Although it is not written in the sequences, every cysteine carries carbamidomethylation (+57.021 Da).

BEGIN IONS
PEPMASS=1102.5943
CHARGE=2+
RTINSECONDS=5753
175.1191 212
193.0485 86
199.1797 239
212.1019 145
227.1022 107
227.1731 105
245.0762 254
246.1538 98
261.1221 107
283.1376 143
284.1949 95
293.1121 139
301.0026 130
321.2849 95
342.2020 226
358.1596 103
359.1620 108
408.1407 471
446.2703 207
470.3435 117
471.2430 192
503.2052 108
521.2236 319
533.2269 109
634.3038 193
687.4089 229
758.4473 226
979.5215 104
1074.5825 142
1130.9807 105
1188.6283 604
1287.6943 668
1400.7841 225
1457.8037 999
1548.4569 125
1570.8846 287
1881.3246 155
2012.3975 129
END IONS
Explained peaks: 175.12 [y1 +R], 246.15 [y2 +A], 446.27 [y4 +SI], 687.41 [y6 +QL], 758.45 [y7 +A], 1074.58 [y10 +SQT], 1188.63 [y11 +N], 1287.69 [y12 +V], 1400.78 [y13 +L], 1457.80 [y14 +G], 1570.88 [y15 +I], 227.17 [b2 +LI], 342.20 [b3 +D], 471.24 [b4 +E], 634.30 [b5 +Y], 199.18 [a2], 245.08 [DE internal], 284.19 [IGL internal], 293.11 [EY internal], 358.16 [IDE internal], 408.14 [DEY internal], 521.22 [IDEY internal]
Candidate peptides:
1) LIDEYIGLVNSQTAQLSIAR | 99%
Formula: C97H162N26O32; Precursor error: -4.9 ppm; Intensity explained: 77%; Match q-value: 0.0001; Protein match: Cupin (NITMOv2_4099, A0A0K2GHS6); Location: 20-39; Species: Nitrospira moscoviensis; Precursor neutral mass: 2203.174 Da; Order not fixed by the main ion series: S11-T13, Q15-L16, S17-I18

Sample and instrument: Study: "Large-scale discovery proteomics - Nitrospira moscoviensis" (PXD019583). Source species: Nitrospira moscoviensis. Conditions of this sample: run type: fraction series; strain: M-1; genome: NZ_CP011801.1; material: cells; medium: NOB mineral salts medium with nitrite; setting: membrane bioreactor, steady state; extract: soluble protein fraction, high pH reversed-phase fractionated; fraction: high pH fraction 7. Digestion was done with trypsin. The instrument in this experiment was Q Exactive.